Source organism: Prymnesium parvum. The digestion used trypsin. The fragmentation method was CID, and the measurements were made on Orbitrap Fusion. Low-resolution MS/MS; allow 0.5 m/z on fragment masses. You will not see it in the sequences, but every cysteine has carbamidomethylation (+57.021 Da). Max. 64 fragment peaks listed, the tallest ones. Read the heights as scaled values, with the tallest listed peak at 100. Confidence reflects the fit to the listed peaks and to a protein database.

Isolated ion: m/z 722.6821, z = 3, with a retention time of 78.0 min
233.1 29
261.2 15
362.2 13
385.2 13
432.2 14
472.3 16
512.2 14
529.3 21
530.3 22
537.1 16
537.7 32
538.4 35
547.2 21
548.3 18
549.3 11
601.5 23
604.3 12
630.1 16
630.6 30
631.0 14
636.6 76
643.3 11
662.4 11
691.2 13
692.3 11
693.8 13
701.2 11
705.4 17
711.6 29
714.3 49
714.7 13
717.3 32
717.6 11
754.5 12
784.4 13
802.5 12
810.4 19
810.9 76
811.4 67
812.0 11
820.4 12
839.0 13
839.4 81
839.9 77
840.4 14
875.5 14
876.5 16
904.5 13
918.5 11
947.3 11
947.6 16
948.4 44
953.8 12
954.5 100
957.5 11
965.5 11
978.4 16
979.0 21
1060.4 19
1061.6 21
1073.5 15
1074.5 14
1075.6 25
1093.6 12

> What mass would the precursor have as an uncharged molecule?
The expression (m/z − 1.00728) × 3 evaluates to 2165.024 Da.

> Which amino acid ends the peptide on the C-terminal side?
It is arginine (R).

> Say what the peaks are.
432.2 = y3, 1073.5 = y9, 537.7 = y9²⁺, 601.5 = y10²⁺, 839.0 = y15²⁺, 953.8 = y17²⁺, 261.2 = b2, 362.2 = b3, 701.2 = b7, 802.5 = b8, 965.5 = b9, 1093.6 = b10, 948.4 = b17²⁺, 643.3 = y5-H2O, 472.3 = b4-H2O, 784.4 = b8-H2O, 538.4 = b10-H2O²⁺, 233.1 = a2, 529.3 = b5-H2O or y4-H2O, 530.3 = b5-NH3 or y4-NH3, 547.2 = y4 or b5, 810.4 = y14²⁺ or b15²⁺

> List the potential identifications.
LFTQGPGTYKPPAFNDCPR, secure

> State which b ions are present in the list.
b2, b3, b7, b8, b9, b10 and b17.

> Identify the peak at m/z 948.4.
The ion observed at m/z 948.4 is b17²⁺. It represents the first 17 residues (LFTQGPGTYKPPAFNDC), charge 2+.

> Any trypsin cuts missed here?
Count: 0.

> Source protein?
xanthine dehydrogenase (AB1Y20_010508, A0AB34ISG0), residues 1326 to 1344.